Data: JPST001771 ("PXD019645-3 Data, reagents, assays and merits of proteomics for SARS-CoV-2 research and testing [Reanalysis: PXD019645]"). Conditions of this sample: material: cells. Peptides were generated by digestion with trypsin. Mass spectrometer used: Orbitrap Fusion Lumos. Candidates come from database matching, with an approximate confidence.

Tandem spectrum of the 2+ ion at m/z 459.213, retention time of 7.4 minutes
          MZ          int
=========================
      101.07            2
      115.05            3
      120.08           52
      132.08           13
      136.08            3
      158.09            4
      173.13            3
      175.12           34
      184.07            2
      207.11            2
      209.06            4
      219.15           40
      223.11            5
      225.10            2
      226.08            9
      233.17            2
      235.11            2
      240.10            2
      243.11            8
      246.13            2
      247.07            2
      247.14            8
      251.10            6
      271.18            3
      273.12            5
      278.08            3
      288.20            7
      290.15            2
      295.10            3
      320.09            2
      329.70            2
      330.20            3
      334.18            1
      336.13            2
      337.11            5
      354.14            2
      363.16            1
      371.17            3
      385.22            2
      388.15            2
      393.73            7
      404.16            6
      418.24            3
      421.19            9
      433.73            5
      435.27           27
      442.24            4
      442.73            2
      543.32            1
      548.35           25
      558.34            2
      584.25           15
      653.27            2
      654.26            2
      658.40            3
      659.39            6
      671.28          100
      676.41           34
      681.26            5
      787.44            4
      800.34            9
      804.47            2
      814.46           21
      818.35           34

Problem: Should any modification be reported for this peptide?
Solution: No modifications to list.

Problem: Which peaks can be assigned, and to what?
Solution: 175.12 (y1), 290.15 (y2), 421.19 (y3), 584.25 (y4), 671.28 (y5), 818.35 (y6), 247.14 (b2), 334.18 (b3), 158.09 (y1-NH3), 273.12 (y2-NH3), 404.16 (y3-NH3), 653.27 (y5-H2O), 654.26 (y5-NH3), 800.34 (y6-H2O), 219.15 (a2), 207.11 (internal-FS-CO), 223.11 (internal-SY-CO), 235.11 (internal-FS), 247.07 (internal-MD), 251.10 (internal-SY), 120.08 (F immonium), 136.08 (Y immonium)

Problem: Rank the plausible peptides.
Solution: VFSYMDR
Estimated probability: 99%

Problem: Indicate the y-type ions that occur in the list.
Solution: y1, y2, y3, y4, y5 and y6.

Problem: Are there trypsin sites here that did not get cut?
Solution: Count: 0.